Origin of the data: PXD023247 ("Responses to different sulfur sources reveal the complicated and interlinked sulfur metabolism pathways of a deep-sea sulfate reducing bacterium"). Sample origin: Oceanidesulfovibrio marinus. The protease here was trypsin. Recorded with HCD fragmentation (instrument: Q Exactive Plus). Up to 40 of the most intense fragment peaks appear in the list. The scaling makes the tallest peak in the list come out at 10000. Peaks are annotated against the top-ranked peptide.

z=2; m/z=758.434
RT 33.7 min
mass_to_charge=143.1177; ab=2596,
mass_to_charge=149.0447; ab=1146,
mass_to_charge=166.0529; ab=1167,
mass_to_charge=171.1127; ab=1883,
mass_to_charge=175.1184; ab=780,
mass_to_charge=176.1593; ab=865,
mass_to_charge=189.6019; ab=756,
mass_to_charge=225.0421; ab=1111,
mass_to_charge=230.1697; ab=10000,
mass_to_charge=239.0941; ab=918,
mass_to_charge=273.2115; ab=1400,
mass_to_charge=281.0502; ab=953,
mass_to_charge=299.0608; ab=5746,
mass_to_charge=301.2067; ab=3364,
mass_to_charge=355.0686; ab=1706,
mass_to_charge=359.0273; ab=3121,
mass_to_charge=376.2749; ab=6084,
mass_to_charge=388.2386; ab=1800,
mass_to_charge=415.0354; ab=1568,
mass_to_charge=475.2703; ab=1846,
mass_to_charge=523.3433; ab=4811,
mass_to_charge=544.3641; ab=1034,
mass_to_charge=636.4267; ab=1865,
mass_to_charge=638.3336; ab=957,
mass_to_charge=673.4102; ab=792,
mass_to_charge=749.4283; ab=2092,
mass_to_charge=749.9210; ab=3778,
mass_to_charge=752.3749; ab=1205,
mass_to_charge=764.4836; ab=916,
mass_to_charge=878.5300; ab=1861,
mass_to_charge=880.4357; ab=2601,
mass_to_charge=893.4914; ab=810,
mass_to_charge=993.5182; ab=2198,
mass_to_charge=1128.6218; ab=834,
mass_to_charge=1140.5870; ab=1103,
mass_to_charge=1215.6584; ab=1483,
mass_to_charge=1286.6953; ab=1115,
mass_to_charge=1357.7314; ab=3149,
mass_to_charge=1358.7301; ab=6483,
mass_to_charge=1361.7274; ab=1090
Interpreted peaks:
376.2749 → y1 +K[+229.1629]
523.3433 → y2 +F
636.4267 → y3 +I
764.4836 → y4 +Q
878.5300 → y5 +N
1128.6218 → y7 +SY
1215.6584 → y8 +S
301.2067 → b1 +[+229.1629]-A
388.2386 → b2 +S
475.2703 → b3 +S
638.3336 → b4 +Y
752.3749 → b5 +N
880.4357 → b6 +Q
993.5182 → b7 +I
1140.5870 → b8 +F
273.2115 → a1
749.4283 → p-H2O(2+)
749.9210 → p-NH3(2+)
230.1697 → cleaved tag
Candidates, best first: {"[+229.1629]-ASSYNQIFK[+229.1629]": "99%"}
Molecular formula: C64[13C]8H112N14[15N]2O19
Intensity explained: 56%
Bonds covered: 8 of 8
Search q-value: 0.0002
From protein: Putative sulfate exporter family transporter (DQK91_12760, A0A6P1ZIS2)
Position in protein: 168-176
Species: Oceanidesulfovibrio marinus
Measured neutral mass: 1514.853 Da
Order not fixed by the main ion series: none